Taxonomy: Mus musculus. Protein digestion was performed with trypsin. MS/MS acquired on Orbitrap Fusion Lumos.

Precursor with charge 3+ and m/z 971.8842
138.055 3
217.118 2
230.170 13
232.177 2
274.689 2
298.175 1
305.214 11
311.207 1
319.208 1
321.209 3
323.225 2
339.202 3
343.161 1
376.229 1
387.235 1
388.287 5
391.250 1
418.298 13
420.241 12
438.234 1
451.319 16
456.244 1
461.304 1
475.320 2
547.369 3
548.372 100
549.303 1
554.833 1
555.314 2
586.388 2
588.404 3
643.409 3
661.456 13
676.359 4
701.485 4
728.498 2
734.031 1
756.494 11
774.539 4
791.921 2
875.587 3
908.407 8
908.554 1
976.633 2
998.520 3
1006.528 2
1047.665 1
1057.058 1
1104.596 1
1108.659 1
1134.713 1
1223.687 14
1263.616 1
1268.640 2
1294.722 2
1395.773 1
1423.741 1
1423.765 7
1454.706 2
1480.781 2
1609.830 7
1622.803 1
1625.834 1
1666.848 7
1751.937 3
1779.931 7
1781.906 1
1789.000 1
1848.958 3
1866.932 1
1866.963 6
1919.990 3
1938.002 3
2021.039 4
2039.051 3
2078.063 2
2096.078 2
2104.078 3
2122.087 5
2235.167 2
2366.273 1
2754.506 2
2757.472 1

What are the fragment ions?
274.69 [y2(2+)], 305.21 [whole tag], 420.24 [b1], 451.32 [y1], 548.37 [y2], 554.83 [b4(2+)], 661.46 [y3], 676.36 [b3], 774.54 [y4], 875.59 [y5], 976.63 [y6], 1047.67 [y7], 1108.66 [b4], 1134.71 [y8], 1223.69 [b5], 1294.72 [b6], 1395.77 [a7], 1423.77 [b7], 1480.78 [b8], 1609.83 [b9], 1666.85 [b10], 1751.94 [a11], 1779.93 [b11], 1848.96 [b12-H2O], 1866.96 [b12], 1919.99 [b13-H2O], 1938.00 [b13], 2021.04 [b14-H2O], 2039.05 [b14], 2122.09 [b15-H2O], 2235.17 [b16-H2O], 2366.27 [b17]

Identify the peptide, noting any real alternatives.
(tmtpro)-DQQK(tmtpro)DAEGEGLSATTLLPK(tmtpro)
How sure: 0.99

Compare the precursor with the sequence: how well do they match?
The theoretical m/z is 971.8832, which gives an error of +1.1 ppm.

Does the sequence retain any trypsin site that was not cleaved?
Total missed: 1 (after K4).

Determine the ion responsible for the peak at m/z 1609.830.
m/z 1609.830 is due to b9, that is, the first 9 residues (DQQKDAEGE), charge 1+.